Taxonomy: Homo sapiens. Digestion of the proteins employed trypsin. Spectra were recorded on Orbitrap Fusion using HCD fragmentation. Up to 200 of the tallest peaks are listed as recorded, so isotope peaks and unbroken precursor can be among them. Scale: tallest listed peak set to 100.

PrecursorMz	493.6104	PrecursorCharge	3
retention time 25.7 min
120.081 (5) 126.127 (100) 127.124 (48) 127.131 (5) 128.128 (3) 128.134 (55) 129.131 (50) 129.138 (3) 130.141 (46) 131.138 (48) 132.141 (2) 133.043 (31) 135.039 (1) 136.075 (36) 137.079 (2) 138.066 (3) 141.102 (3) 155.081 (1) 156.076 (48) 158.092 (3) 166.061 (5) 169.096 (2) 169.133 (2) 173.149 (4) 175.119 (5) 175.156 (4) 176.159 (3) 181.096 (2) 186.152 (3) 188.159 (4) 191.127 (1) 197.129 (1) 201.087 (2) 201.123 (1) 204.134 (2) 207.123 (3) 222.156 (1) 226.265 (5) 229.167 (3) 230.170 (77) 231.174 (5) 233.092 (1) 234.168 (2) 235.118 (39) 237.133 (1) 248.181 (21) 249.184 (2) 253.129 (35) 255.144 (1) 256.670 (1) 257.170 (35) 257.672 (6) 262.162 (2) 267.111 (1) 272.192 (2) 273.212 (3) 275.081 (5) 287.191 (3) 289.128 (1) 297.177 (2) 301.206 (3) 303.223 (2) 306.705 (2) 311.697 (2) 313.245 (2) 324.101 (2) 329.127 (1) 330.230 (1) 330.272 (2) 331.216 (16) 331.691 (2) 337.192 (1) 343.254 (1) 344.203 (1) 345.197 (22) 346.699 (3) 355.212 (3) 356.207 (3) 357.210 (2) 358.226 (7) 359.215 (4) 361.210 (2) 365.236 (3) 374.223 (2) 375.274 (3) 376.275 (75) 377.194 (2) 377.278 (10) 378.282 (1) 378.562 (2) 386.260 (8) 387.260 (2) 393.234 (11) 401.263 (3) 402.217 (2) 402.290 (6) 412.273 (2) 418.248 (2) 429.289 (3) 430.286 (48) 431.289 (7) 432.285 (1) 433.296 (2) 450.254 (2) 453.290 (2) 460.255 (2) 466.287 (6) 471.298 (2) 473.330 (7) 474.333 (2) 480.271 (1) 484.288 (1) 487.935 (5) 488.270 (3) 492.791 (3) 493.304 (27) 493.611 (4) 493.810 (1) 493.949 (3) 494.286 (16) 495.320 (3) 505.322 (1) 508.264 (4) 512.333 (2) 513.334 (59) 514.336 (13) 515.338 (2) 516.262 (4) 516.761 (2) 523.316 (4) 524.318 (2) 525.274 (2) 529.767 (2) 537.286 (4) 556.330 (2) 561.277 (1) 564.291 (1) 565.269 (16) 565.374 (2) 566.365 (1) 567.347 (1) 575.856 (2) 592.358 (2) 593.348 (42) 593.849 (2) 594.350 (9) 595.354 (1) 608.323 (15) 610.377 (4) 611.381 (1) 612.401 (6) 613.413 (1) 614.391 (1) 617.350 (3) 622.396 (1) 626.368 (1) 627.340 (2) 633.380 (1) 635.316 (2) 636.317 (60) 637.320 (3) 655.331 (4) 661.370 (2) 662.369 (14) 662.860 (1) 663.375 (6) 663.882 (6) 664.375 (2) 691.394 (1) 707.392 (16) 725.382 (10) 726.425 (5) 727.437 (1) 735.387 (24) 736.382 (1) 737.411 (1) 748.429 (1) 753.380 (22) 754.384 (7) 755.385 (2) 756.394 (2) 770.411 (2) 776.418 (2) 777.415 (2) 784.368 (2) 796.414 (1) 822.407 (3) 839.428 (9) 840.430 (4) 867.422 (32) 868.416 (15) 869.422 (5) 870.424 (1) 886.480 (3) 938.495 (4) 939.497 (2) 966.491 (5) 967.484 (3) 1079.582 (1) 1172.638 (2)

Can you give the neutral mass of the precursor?
The value is 1477.809 Da, the product of (m/z − 1.00728) and 3.

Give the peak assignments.
- 126.13: reporter
- 127.12: reporter
- 127.13: reporter
- 128.13: reporter
- 128.13: reporter
- 129.13: reporter
- 129.14: reporter
- 130.14: reporter
- 131.14: reporter
- 132.14: reporter isotope
- 133.04: immonium C(cam)
- 136.08: immonium Y
- 137.08: immonium Y isotope
- 230.17: intact tag
- 231.17: intact tag isotope
- 257.17: y2^2
- 257.67: y2^2 isotope
- 303.22: a1
- 306.71: y3^2
- 331.22: b1
- 355.21: y4-17^2
- 376.28: y1
- 377.28: y1 isotope
- 378.28: y1 2nd isotope
- 402.29: a2
- 412.27: b2-18
- 430.29: b2
- 431.29: b2 isotope
- 487.94: precursor-17^3
- 488.27: precursor-17^3 isotope
- 493.61: precursor^3
- 493.95: precursor^3 isotope
- 495.32: y2-18
- 513.33: y2
- 514.34: y2 isotope
- 515.34: y2 2nd isotope
- 525.27: y6^2
- 593.35: b3
- 594.35: b3 isotope
- 595.35: b3 2nd isotope
- 612.40: y3
- 725.38: a4
- 753.38: b4
- 754.38: b4 isotope
- 755.39: b4 2nd isotope
- 756.39: b4 3rd isotope
- 839.43: a5
- 840.43: a5 isotope
- 867.42: b5
- 886.48: y5
- 938.50: a6
- 939.50: a6 isotope
- 966.49: b6

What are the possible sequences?
(tmt)-TVYC(cam)NVHK(tmt)
Posterior probability: 99%
Other contenders: none